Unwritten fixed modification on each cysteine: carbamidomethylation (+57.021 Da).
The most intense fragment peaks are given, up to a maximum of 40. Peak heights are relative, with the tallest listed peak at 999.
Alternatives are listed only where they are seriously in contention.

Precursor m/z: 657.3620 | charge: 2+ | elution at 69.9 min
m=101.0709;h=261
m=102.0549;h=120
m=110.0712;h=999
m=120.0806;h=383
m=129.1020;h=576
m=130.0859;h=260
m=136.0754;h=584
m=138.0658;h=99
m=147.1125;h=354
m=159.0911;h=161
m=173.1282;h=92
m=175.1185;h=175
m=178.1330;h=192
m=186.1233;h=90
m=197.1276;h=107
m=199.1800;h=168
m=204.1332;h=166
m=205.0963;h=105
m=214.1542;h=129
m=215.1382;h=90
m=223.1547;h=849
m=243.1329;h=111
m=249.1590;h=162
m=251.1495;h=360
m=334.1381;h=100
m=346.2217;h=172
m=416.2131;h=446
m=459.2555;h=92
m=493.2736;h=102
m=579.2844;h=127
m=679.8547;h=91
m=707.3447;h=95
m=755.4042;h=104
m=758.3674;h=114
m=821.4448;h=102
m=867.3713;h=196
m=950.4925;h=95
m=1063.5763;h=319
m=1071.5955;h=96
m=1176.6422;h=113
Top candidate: HILEYVNQAVK
Estimated probability: 0.99
Runners-up: none in contention
PTMs: none | Explained intensity: 62% | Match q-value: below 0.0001 | From protein: ARHGEF12 (MEDL_16250, A0A8S3R9B0) | Protein positions: 1066-1076 | Protein's organism: Mytilus edulis | Observed mass: 1312.709 Da | Residues whose order the peaks leave open: Y5-V6, N7-V10
Annotated peaks: 101.0709 Q immonium, 102.0549 E immonium, 110.0712 H immonium, 129.1020 y1-H2O, 130.0859 y1-NH3, 136.0754 Y immonium, 147.1125 y1, 215.1382 internal LE-CO, 223.1547 a2, 243.1329 internal LE, 251.1495 b2, 346.2217 b3-H2O, 493.2736 b4, 755.4042 b6, 821.4448 y7, 950.4925 y8, 1063.5763 y9, 1176.6422 y10

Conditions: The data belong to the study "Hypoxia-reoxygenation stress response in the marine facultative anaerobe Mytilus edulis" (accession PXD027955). Species: Mytilus edulis. Sample details: material: digestive gland mitochondria; extract: phosphoprotein enrichment; treatment: hypoxia-reoxygenation (10 min anoxia, 15 min reoxygenation). The sample was digested using trypsin. Instrument of acquisition: Q Exactive.